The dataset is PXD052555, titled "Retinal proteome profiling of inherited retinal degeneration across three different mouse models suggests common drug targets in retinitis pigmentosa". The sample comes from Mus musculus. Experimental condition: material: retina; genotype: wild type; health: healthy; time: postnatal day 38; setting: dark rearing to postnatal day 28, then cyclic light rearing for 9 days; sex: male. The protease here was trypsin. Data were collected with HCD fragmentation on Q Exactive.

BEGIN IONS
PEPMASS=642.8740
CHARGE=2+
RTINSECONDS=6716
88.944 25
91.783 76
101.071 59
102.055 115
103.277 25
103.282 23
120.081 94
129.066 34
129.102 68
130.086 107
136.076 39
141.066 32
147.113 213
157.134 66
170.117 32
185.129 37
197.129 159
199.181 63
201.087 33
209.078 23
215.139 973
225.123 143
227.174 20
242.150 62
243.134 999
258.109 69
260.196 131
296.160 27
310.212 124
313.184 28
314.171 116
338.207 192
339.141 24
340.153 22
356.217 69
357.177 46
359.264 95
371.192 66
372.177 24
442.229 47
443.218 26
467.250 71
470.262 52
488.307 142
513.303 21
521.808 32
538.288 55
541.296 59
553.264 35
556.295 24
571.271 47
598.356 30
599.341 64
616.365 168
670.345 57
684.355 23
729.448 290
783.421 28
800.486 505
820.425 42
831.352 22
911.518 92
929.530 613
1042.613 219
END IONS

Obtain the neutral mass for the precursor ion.
From (m/z − 1.00728) × 2 we get 1283.733 Da.

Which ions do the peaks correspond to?
y1 +K	147.113
y2 +L	260.196
y3 +V	359.264
y4 +E	488.307
y5 +Q	616.365
y6 +L	729.448
y7 +A	800.486
y8 +E	929.530
y9 +I	1042.613
y9++	521.808
b2 +EL	243.134
b3 +I	356.217
b5 +EA	556.295
y1-H2O	129.102
y1-NH3	130.086
y5-H2O	598.356
y5-NH3	599.341
y8-H2O	911.518
b2-H2O	225.123
b3-H2O	338.207
b4-H2O	467.250
b5-H2O	538.288
a1	102.055
a2	215.139
int. AL-CO	157.134
int. AL	185.129
int. LI-CO	199.181
int. EA	201.087
int. LI	227.174
int. LQ	242.150
int. QE	258.109
int. IEA-H2O	296.160
int. ALQ	313.184
int. IEA	314.171
int. QEV	357.177
int. LQE	371.192
int. EALQ	442.229
int. LQEV	470.262
imm Q	101.071

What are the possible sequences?
ELIEALQEVLK [0.99]